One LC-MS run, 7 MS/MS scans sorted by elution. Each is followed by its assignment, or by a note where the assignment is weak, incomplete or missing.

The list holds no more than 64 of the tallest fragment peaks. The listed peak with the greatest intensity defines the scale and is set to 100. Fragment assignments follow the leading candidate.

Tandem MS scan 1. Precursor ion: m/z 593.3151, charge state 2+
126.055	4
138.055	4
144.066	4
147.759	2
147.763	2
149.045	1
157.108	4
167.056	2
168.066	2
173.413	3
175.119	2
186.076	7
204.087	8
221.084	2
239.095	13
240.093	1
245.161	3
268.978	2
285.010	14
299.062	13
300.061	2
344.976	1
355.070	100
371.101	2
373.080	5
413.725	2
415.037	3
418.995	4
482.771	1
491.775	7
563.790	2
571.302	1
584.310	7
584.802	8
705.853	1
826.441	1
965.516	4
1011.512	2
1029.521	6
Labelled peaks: 175.119: y1, 1029.521: y8, 1011.512: b8, 157.108: y1-H2O, 584.310: p-H2O²⁺, 584.802: p-NH3²⁺
Interpretation: RPPTTAPS(hexnac)R
Assignment confidence: doubtful
Alternative assignments: RPPT(hexnac)TAPSR (doubtful); RPPTT(hexnac)APSR (doubtful)
Localization is not certain.

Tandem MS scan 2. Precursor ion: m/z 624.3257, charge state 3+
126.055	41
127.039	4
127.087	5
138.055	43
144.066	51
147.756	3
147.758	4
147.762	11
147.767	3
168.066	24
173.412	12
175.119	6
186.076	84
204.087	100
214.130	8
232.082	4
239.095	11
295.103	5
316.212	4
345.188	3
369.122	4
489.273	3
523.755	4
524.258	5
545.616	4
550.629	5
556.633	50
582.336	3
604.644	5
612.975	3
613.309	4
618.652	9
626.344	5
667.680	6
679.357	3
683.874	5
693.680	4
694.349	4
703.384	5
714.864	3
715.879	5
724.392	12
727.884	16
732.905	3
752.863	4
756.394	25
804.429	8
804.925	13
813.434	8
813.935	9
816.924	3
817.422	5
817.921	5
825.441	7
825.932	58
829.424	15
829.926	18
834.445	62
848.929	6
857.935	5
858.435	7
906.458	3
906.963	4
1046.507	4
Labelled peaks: -
Interpretation: not identified

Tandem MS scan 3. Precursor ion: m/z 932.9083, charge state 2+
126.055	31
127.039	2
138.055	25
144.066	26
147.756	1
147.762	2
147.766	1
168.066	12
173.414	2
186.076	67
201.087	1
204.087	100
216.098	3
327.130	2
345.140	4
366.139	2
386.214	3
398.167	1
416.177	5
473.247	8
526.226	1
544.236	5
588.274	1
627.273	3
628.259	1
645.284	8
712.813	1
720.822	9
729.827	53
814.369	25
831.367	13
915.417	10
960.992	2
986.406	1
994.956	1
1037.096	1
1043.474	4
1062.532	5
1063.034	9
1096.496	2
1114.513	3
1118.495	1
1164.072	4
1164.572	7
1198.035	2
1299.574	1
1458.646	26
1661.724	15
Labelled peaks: 216.098: b3, 345.140: b4, 416.177: b5, 544.236: b6, 645.284: b7, 986.406: b10, 327.130: b4-H2O, 398.167: b5-H2O, 526.226: b6-H2O, 627.273: b7-H2O, 628.259: b7-NH3
Interpretation: SGAEAQTPEDS(hexnac)PN(hexnac)R
Assignment confidence: doubtful

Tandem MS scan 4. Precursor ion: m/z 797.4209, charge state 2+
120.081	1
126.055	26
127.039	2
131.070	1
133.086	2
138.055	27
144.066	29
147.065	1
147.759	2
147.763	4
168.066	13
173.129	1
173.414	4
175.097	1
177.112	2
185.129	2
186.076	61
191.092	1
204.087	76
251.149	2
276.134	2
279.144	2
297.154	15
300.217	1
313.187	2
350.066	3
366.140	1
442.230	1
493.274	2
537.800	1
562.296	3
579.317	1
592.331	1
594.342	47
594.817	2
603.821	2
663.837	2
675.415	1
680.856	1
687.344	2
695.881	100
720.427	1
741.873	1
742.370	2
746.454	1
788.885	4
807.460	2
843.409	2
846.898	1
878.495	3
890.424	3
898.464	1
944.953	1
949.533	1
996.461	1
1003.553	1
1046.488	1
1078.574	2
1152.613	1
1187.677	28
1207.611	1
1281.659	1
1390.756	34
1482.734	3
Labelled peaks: -
Interpretation: unidentified

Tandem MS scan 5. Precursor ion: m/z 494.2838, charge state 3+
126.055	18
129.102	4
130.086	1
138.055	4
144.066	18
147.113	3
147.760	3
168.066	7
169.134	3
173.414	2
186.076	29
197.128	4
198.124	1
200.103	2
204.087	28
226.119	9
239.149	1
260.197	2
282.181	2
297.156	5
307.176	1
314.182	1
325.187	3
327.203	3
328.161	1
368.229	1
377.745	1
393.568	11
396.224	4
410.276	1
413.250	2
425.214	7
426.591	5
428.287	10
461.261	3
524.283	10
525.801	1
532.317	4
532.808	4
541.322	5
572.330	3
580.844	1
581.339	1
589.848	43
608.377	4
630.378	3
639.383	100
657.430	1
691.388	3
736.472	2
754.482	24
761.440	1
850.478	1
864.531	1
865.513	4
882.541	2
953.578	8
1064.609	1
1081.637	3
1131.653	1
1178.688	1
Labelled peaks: -
Interpretation: no confident match

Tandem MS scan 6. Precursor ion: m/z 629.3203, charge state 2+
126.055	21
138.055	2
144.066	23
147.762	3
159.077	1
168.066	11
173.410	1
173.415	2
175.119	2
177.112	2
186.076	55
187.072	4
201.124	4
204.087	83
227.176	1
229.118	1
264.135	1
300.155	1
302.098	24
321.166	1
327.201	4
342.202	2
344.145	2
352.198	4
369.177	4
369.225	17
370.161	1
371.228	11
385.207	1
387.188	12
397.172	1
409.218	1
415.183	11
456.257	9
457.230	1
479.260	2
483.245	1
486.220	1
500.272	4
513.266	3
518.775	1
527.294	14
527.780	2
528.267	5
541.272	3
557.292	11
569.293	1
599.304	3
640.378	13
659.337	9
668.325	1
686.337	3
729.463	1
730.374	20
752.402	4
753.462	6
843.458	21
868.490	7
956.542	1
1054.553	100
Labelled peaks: 175.119: y1, 369.225: y3, 659.337: y4, 730.374: y5, 843.458: y6, 956.542: y7, 187.072: b2, 302.098: b3, 415.183: b4, 528.267: b5, 599.304: b6, 352.198: y3-NH3, 527.780: y8-NH3²⁺, 397.172: b4-H2O, 159.077: a2, 387.188: a4, 500.272: a5, 342.202: internal-DIL, 344.145: internal-DDI, 457.230: internal-DDIL
Interpretation: ADDILAS(hexnac)PPR
Assignment confidence: fairly confident

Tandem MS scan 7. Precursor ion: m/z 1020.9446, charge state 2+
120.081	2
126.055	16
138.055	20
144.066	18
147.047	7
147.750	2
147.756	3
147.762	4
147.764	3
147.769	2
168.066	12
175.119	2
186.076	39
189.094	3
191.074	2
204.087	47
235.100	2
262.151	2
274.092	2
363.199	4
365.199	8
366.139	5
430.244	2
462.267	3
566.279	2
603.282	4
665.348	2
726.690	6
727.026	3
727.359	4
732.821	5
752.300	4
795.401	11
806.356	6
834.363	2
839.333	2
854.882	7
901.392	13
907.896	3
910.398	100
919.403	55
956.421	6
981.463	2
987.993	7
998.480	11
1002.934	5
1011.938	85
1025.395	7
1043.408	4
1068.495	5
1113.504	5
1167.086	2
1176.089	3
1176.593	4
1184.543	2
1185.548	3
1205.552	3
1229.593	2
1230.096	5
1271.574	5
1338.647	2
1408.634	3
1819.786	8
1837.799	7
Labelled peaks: 175.119: y1, 262.151: y2, 566.279: y3, 665.348: y4, 998.480: y7, 1113.504: y8, 1184.543: y9, 1271.574: y10, 1408.634: y11, 834.363: y14²⁺, 907.896: y15²⁺, 956.421: y16²⁺, 1043.408: b10, 752.300: b7-H2O, 839.333: b8-H2O, 1025.395: b10-H2O, 1011.938: p-H2O²⁺, 120.081: Imm-F, 1185.548: y9+i
Interpretation: EPFSGDHSADGFEVT(hexnac)SR
Assignment confidence: leaning

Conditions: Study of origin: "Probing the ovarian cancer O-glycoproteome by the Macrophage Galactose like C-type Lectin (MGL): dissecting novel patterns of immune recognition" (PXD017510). The origin of the sample is Homo sapiens. Cell lysate or neuraminidase-treated conditioned medium digested with trypsin, C18 cleanup, neuraminidase, VVA lectin weak affinity chromatography enrichment of Tn glycopeptides, StageTip desalting; nanoLC Orbitrap Fusion with top-5 HCD and ETD fragmentation. Sample details: strain: OVCAR-3; material: secretome (conditioned culture medium); genotype: COSMC knockout (SimpleCell); medium: RPMI 1640 with 10% fetal calf serum; health: ovarian cancer; extract: VVA lectin weak affinity chromatography Tn-glycopeptide enrichment. Protease: trypsin. Spectra from Orbitrap Fusion, fragmentation method HCD.